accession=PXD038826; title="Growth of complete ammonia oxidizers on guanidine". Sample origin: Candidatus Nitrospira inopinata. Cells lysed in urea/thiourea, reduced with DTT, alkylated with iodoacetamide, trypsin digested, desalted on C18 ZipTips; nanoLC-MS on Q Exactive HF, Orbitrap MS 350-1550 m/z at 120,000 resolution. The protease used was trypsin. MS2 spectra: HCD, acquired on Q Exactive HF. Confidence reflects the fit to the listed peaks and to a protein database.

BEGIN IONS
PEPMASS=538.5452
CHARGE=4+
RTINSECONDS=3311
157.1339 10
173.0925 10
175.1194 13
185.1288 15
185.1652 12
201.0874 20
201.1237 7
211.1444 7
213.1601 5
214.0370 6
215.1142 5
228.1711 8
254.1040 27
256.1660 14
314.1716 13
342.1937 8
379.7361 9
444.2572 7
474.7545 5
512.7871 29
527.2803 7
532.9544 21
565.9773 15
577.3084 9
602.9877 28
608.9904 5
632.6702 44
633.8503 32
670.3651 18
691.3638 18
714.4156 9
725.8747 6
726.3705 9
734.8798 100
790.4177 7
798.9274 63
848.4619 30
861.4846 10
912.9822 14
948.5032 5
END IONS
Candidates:
#1 [Carbamyl]-VLAEVKSDLEHELSVQRR, 65%
#2 something unlisted, 35%
Peak identities: y1+ 175.1194 | y6++ 379.7361 | y7++ 444.2572 | y8++ 512.7871 | y8+++ 342.1937 | y9++ 577.3084 | y10++ 633.8503 | y11++ 691.3638 | y12++ 734.8798 | y13++ 798.9274 | y13+++ 532.9544 | y14++ 848.4619 | y14+++ 565.9773 | y15++ 912.9822 | y15+++ 608.9904 | y16++ 948.5032 | y16+++ 632.6702 | y16++++ 474.7545 | y17+++ 670.3651 | b2+ 256.1660 | y12-H2O++ 725.8747 | y12-NH3++ 726.3705 | y13-NH3++ 790.4177 | a2+ 228.1711 | int. LA-CO 157.1339 | int. AE-CO 173.0925 | int. LA 185.1288 | int. AE 201.0874 | int. LS 201.1237 | int. LAE 314.1716